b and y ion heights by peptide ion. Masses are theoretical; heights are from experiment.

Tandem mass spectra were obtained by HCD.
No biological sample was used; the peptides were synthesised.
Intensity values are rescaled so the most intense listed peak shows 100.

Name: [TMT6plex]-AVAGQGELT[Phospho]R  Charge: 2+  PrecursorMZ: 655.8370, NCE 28
175.12   100 y1
301.21   43 b1
356.13   4 y2
400.28   44 b2
469.22   10 y3
471.31   31 b3
528.33   11 b4
713.41   11 b6
840.36   7 y7
842.46   55 b7
911.40   10 y8
955.54   31 b8
1010.47   7 y9

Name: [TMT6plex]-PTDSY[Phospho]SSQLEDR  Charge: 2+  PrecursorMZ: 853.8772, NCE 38
175.12   100 y1
290.15   52 y2
419.19   12 y3
428.27   12 b2
532.27   13 y4
543.30   74 b3
630.33   13 b4
660.33   8 y5
747.36   7 y6
834.40   11 y7
873.36   8 b5
960.39   10 b6
1047.42   7 b7
1077.42   3 y8
1164.46   35 y9
1175.48   9 b8
1279.48   4 y10
1288.57   6 b9
1380.53   5 y11
1417.61   6 b10
1532.64   22 b11

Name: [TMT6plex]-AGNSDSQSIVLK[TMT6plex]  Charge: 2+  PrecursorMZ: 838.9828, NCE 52
301.21   65 b1
358.23   45 b2
376.28   64 y1
472.27   47 b3
489.36   26 y2
559.30   21 b4
588.43   7 y3
603.35   3 y9^2+
674.33   100 b5
761.36   24 b6
889.42   21 b7
976.45   10 b8

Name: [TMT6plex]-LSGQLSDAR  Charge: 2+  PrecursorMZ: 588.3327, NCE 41
175.12   24 y1
246.16   100 y2
343.25   13 b1
361.18   2 y3
430.29   6 b2
448.22   2 y4
487.31   8 b3
561.30   1 y5
615.37   26 b4
728.45   6 b5
746.38   3 y7
815.48   3 b6
833.41   9 y8
930.51   17 b7

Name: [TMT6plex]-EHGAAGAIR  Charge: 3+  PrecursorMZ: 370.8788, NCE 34
175.12   39 y1
248.64   100 b2^2+
277.15   82 b3^2+
288.20   5 y2
312.67   24 b4^2+
348.19   4 b5^2+
359.21   38 b1
376.70   9 b6^2+
416.26   40 y4
487.30   53 y5
496.27   10 b2
553.29   12 b3
558.34   15 y6
615.36   19 y7
624.33   5 b4

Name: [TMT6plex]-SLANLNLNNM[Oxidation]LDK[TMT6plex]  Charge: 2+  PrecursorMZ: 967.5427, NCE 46
317.20   100 b1
376.28   68 y1
430.29   67 b2
491.30   15 y2
501.32   59 b3
604.39   9 y3
615.37   85 b4
728.45   21 b5
842.49   24 b6
955.58   4 b7
1069.62   3 b8

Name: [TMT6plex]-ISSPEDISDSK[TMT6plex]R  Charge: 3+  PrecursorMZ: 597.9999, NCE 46
175.12   96 y1
266.69   4 y2^2+
310.21   84 y3^2+
343.25   60 b1
367.72   6 y4^2+
411.24   5 y5^2+
430.29   58 b2
467.78   64 y6^2+
517.32   100 b3
525.29   7 y7^2+
532.38   3 y2
619.41   33 y3
638.34   24 y9^2+
681.86   7 y10^2+
725.37   12 y11^2+
734.44   8 y4
743.41   23 b5
809.44   3 b11^2+
821.47   22 y5
858.44   73 b6
934.55   16 y6
971.52   4 b7
1049.58   9 y7
1058.56   2 b8
1173.58   6 b9
1178.62   5 y8
1260.62   2 b10
1275.67   13 y9
1362.71   3 y10
1449.74   6 y11